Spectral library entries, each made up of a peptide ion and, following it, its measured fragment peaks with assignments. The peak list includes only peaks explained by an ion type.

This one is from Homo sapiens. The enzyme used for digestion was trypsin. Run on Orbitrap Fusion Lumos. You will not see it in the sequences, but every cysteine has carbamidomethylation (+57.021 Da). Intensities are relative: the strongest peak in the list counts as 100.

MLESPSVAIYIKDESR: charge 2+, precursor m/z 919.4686
175.118	38	y1
217.136	69	a2
262.151	15	y2
374.172	17	b3
391.194	17	y3
461.208	21	b4
634.310	19	y5
689.368	25	y12^2
732.885	25	y13^2
910.460	55	y7
1023.539	28	y8
1094.582	64	y9
1280.665	28	y11
1377.734	100	y12
1464.761	22	y13
Est. probability: 0.99